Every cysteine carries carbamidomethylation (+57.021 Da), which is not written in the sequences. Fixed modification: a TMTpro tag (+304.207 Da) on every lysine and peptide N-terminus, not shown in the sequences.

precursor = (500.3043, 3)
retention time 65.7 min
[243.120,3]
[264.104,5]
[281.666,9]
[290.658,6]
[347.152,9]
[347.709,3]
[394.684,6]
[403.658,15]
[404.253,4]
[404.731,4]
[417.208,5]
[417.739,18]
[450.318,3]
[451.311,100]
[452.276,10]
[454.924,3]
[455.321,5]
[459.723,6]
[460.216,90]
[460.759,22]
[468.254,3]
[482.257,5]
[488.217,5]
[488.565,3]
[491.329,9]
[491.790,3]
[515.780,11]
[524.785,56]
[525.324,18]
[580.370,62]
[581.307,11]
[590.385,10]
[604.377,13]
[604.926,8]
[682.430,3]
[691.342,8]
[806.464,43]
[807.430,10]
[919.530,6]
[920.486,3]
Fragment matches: 451.311 [y1] | 580.370 [y2] | 806.464 [b5] | 590.385 [b3] | 919.530 [b6] | 482.257 [y6-17^2+] | 404.731 [y4^2+]
Assignment: LTATDLEK
Confidence: 99%
Modified residues: only the fixed ones
Elemental formula: C54[13C]14H117N11[15N]4O21
Theoretical neutral mass: 1497.8900 Da
Precursor mass error: +0.7 ppm
Bond coverage: 5 of 7
From protein: Acetylglutamate kinase (argB, A0A291Q448)
Position in protein: 235-242
Precursor neutral mass: 1497.891 Da
Residues whose order the peaks leave open: L1-A3

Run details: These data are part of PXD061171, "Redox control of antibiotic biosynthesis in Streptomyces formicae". The analysed material came from Streptomyces formicae. Sample conditions: material: whole-cell biomass; medium: SFM agar; time: 5 days growth. Digestion of the proteins employed trypsin. The measurements used Orbitrap Eclipse as the mass spectrometer and CID for fragmentation.